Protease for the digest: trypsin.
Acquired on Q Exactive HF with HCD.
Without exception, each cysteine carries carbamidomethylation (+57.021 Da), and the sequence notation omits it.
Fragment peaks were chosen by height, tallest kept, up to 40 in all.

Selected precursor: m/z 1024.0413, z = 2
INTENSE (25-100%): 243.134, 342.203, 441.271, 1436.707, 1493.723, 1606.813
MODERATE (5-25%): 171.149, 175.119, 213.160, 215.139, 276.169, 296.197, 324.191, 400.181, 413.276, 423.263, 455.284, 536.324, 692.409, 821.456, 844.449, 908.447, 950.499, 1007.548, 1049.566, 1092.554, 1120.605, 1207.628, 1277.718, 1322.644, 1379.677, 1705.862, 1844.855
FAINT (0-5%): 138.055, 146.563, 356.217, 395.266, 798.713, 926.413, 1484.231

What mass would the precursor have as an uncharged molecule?
2046.068 Da, which is the difference m/z − 1.00728 multiplied by 2.

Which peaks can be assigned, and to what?
- 175.119: y(1) +R
- 276.169: y(2) +T
- 536.324: y(4) +FL
- 692.409: y(6) +GV
- 821.456: y(7) +E
- 950.499: y(8) +E
- 1049.566: y(9) +V
- 1120.605: y(10) +A
- 1207.628: y(11) +S
- 1322.644: y(12) +D
- 1379.677: y(13) +G
- 1436.707: y(14) +G
- 1493.723: y(15) +G
- 1606.813: y(16) +I
- 1705.862: y(17) +V
- 243.134: b(2) +EL
- 342.203: b(3) +V
- 441.271: b(4) +V
- 844.449: y(17)-H2O 2+
- 324.191: b(3)-H2O
- 423.263: b(4)-H2O
- 215.139: a(2)
- 413.276: a(4)
- 213.160: int LV

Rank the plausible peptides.
ELVVIGGGDSAVEEGVFLTR - 99%

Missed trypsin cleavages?
Count: 0.

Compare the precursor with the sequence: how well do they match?
The error is +2.3 ppm, given a calculated m/z of 1024.0389.

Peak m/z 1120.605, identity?
Ion: y(10). m/z: 1120.605. Corresponds to the last 10 residues (AVEEGVFLTR), charge 1+.